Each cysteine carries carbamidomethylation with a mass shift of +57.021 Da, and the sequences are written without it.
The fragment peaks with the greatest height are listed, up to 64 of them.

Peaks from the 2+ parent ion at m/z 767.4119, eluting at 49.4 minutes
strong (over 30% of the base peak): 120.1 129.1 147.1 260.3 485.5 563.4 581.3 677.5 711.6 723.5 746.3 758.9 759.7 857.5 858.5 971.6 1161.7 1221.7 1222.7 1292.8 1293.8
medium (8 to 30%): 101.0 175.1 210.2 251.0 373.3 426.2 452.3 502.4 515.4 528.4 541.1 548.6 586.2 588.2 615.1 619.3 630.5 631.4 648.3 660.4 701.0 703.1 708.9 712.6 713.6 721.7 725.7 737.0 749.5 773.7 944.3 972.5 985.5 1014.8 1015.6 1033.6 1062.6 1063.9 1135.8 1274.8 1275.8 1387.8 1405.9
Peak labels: {"147.1": "y1", "260.3": "y2", "373.3": "y3", "502.4": "y4", "857.5": "y7", "971.6": "y8", "1221.7": "y10", "1292.8": "y11", "1405.9": "y12", "563.4": "b5", "677.5": "b6", "452.3": "b8^2+", "1161.7": "b10", "581.3": "b10^2+", "1274.8": "b11", "1387.8": "b12", "660.4": "b6-NH3", "758.9": "parent-H2O^2+", "858.5": "y7 13C", "972.5": "y8 13C", "1222.7": "y10 13C", "1293.8": "y11 13C"}
Proposed peptide: KLASYNPEEELIK (prob. 99%)
Calculated mass: 1532.8086 Da
Backbone bonds with an ion: 10 of 12
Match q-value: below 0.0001
Protein: Calmodulin (TGME49_269442, A0A125YUL9)
Residues: 15-27
Observed mass: 1532.809 Da
Residues whose order the peaks leave open: S4-Y5, P7-E8

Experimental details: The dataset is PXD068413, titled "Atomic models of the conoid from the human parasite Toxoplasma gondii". Material from Toxoplasma gondii was analysed. enzyme=trypsin. MS/MS acquired on Orbitrap Eclipse. Fragment tolerance: 0.5 m/z.